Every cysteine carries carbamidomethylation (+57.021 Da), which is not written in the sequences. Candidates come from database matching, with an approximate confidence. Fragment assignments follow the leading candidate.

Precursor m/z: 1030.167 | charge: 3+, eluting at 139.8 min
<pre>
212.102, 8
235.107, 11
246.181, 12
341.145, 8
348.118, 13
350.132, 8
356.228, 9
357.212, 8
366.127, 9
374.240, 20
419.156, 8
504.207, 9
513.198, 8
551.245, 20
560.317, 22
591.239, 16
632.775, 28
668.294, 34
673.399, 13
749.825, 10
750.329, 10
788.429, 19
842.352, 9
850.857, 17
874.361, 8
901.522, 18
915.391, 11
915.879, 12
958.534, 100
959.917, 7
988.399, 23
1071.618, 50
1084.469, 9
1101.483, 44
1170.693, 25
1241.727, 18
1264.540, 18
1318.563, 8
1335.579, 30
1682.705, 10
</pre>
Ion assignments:
y2	246.181
y3	374.240
y4	560.317
y5	673.399
y6	788.429
y7	901.522
y8	958.534
y9	1071.618
y10	1170.693
y11	1241.727
b2	212.102
b3	341.145
b4	504.207
b5	591.239
b8	874.361
b9	988.399
b10	1101.483
b11	1264.540
b12	1335.579
y3-H2O	356.228
y3-NH3	357.212
b10-NH3	1084.469
b12-NH3	1318.563
b15-H2O	1682.705
int. YA	235.107
int. YDS-H2O	348.118
int. AYD	350.132
int. YDS	366.127
int. YAYD	513.198
Sequences that fit:
1. NPEYSPDANIYAYDSFAVLGLDLWQVK (prob. 0.95)
2. PNEYSPDANIYAYDSFAVLGLDLWQVK (prob. 0.05)
These differ by one swap of neighbours.
Modifications: none
Molecular formula: C144H206N32O44
Explained intensity: 77%
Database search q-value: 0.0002

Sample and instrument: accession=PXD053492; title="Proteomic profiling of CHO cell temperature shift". The biological source of the sample is Cricetulus griseus. The sample: strain: CHO-K1 (monoclonal antibody producing); material: cells; medium: SFM-II; treatment: 37 °C (no shift). The protein sample was treated with trypsin for digestion. Measured on Orbitrap Eclipse (HCD).